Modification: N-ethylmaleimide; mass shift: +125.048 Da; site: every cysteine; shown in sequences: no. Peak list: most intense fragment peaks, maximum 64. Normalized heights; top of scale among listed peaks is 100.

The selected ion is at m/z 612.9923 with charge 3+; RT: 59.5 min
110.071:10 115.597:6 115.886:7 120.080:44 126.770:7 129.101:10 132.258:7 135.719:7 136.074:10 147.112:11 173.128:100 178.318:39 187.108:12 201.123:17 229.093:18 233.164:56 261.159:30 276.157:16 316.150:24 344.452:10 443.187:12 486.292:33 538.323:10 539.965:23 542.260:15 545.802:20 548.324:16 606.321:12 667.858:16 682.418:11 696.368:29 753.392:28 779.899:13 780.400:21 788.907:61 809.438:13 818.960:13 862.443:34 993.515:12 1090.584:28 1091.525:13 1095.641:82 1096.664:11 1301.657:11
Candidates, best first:
1. IFANGPFPSHSPVPIEK - 99%
Formula: C87H129N21O23
Backbone bonds with an ion: 10 of 16
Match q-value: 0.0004
Labelled peaks: {"y1": 147.112, "y2": 276.157, "y4": 486.292, "y6": 682.418, "y10": 1090.584, "y10++": 545.802, "y12++": 667.858, "y13++": 696.368, "y14++": 753.392, "y15++": 788.907, "y16++": 862.443, "b2": 261.159, "y1-H2O": 129.101, "y15-H2O++": 779.899, "y15-NH3++": 780.400, "a2": 233.164, "imm. H": 110.071, "imm. F": 120.080}

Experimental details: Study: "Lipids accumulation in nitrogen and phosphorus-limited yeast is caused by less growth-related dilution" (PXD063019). Organisms in this study: Yarrowia lipolytica and Rhodotorula toruloides. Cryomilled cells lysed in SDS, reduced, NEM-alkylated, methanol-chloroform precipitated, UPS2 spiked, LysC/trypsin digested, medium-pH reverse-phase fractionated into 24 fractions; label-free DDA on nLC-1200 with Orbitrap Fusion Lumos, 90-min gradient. The protein sample was treated with trypsin for digestion. The spectra were recorded with HCD fragmentation.